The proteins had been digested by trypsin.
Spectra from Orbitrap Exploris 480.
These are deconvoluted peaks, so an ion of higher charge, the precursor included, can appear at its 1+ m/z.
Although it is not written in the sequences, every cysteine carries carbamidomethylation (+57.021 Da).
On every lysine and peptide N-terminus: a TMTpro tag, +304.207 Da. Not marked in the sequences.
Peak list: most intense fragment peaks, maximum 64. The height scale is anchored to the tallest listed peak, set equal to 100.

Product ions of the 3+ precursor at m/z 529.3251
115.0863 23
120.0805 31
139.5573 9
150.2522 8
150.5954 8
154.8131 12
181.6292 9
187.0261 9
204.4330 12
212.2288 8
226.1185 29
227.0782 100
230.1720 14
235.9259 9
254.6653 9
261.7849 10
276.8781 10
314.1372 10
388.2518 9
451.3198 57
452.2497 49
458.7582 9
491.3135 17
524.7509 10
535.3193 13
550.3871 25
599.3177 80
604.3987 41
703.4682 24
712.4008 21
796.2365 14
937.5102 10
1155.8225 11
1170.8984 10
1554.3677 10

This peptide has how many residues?
8 amino acid residues.

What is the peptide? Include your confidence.
M[+15.9949]FLPQVVK
Confidence: 0.99

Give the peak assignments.
- 120.0805: imm. F
- 451.3198: y1
- 452.2497: b1
- 535.3193: b2-64
- 550.3871: y2
- 599.3177: b2
- 712.4008: b3
- 937.5102: b5

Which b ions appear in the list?
b1, b2, b3 and b5.

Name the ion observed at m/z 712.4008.
m/z 712.4008 is labelled b3, which refers to the first 3 residues (MFL), charge 1+.